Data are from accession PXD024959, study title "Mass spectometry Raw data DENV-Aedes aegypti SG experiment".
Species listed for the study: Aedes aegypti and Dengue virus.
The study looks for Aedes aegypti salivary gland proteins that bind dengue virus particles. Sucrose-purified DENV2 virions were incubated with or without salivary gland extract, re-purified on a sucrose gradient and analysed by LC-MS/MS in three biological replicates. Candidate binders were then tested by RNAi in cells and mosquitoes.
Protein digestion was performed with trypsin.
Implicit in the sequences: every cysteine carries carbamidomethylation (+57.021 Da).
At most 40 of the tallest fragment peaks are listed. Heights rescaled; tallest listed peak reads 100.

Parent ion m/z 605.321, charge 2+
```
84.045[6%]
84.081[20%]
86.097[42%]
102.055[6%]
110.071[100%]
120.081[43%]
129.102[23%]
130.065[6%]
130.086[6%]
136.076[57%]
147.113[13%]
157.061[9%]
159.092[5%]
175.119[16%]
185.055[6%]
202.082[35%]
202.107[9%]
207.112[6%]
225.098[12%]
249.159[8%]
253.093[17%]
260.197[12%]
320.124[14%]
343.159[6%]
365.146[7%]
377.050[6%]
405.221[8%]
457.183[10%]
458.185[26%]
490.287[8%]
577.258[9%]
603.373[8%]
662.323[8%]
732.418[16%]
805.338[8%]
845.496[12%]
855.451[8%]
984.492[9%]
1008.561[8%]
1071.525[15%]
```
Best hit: SNYLELTELK (high, 99%)
Modified residues: none
Chemical formula: C54H88N12O19
Calculated mass: 1208.6289 Da
Share of listed intensity explained: 44%
Cleavages seen: 7 of 9
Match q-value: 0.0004
Measured neutral mass: 1208.627 Da
Order taken from the database: S1-N2, T7-E8
Peaks accounted for:
y1	147.113
y2	260.197
y4	490.287
y5	603.373
y6	732.418
y7	845.496
y8	1008.561
b2	202.082
b3	365.146
y1-H2O	129.102
y1-NH3	130.086
b2-NH3	185.055
immonium E-H2O	84.045
immonium K-NH3	84.081
immonium L/I	86.097
immonium E	102.055
immonium Y	136.076